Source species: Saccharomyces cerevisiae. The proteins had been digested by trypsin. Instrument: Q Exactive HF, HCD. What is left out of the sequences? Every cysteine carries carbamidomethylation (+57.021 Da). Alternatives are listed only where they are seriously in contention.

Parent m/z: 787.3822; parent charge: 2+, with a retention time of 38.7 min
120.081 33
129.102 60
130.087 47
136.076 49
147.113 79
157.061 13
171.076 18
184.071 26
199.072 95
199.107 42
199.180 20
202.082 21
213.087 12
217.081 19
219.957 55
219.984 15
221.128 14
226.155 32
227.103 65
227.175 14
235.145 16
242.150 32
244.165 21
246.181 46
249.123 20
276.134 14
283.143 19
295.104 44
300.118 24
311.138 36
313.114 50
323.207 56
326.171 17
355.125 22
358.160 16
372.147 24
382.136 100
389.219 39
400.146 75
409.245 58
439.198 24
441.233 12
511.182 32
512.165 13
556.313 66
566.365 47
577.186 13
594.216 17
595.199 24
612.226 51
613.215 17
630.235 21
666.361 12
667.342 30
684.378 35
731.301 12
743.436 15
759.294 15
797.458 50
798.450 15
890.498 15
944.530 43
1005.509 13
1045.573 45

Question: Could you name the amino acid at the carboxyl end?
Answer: Lysine (K)

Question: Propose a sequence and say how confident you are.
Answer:
1) (pyro)-QSNSETFLQFYVK (prob. 99%)

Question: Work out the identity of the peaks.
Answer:
120.081,Imm-F
129.102,y1-H2O
130.087,y1-NH3
136.076,Imm-Y
147.113,y1
171.076,a2
184.071,SN-H2O internal
199.072,b2
202.082,SN internal
217.081,SE internal
221.128,TF-CO internal
242.150,LQ internal
246.181,y2
249.123,TF internal
276.134,QF internal
283.143,FY-CO internal
295.104,b3-H2O
311.138,FY internal
313.114,b3
382.136,b4-H2O
389.219,FLQ internal
400.146,b4
409.245,y3
439.198,QFY internal
511.182,b5-H2O
512.165,b5-NH3
556.313,y4
612.226,b6-H2O
613.215,b6-NH3
630.235,b6
667.342,y5-NH3
684.378,y5
759.294,b7-H2O
797.458,y6
944.530,y7
1045.573,y8

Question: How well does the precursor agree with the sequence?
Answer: The calculated m/z equals 787.3803; accordingly, the error equals +2.4 ppm.

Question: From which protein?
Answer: Cell division control protein 53 (CDC53, Q12018), residues 103 to 115.

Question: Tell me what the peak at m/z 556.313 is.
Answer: m/z 556.313 = y4; the last 4 residues (FYVK), charge 1+.